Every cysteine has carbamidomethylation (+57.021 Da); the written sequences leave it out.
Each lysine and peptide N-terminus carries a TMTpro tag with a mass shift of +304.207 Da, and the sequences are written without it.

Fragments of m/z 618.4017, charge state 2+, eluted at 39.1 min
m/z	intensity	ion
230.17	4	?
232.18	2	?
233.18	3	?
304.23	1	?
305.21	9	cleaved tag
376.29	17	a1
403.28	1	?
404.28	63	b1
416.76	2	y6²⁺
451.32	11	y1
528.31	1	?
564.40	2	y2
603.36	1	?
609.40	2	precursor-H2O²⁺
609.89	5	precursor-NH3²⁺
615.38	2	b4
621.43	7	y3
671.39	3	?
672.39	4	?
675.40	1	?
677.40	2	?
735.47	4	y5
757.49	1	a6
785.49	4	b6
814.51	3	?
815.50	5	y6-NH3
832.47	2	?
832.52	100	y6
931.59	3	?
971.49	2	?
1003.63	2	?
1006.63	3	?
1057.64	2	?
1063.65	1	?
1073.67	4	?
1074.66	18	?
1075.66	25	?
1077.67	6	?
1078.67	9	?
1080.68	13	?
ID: VPGGGLK
Match probability: 0.90
Runners-up: VPGGGIK (confidence 0.05)
Mods: only the fixed ones; Chemical formula: C44[13C]14H100N10[15N]4O14; Calculated mass: 1234.7895 Da; Mass error: -0.5 ppm; Bond coverage: 5 of 6; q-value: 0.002

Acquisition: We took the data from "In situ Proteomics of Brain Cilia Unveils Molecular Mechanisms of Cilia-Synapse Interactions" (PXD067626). Source species: Mus musculus. Conditions of this sample: extract: streptavidin-enriched biotinylated proteins; fraction: fraction 9. Peptides were generated by digestion with trypsin. Tandem mass spectra were obtained by HCD.